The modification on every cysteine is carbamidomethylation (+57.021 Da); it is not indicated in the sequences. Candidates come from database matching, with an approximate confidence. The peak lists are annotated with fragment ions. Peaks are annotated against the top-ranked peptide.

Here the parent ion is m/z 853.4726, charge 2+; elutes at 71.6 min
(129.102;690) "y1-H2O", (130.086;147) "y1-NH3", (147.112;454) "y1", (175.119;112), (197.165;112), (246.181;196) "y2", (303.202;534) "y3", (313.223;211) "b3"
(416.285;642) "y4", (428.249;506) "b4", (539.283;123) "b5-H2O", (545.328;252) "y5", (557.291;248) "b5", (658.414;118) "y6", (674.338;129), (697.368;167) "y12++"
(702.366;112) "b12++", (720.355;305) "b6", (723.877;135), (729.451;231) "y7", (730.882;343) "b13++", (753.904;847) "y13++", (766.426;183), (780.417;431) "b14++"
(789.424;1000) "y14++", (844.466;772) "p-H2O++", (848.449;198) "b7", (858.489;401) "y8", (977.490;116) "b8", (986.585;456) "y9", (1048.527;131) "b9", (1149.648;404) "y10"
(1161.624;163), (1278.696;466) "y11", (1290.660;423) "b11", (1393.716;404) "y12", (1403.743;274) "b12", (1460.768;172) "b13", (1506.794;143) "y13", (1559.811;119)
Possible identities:
1. KALDEYKEALELGVK [high, 99%]
Formula: C77H128N18O25; Explained intensity: 93%; Bonds covered: 14 of 14; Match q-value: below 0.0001; Order not fixed by the main ion series: none

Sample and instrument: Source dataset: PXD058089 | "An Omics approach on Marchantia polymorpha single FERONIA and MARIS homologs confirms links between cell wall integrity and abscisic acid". The sample under study is from Marchantia polymorpha. Recorded for this sample: run type: fraction series; material: thallus with rhizoids; pooled conditions: Tak-1, Tak-2, Mpfer-1, Mpmri-1; extract: strong cation exchange fractionation; fraction: SCX fraction 8. Digestion was done with trypsin. MS instrument: Q Exactive Plus | fragmentation: HCD.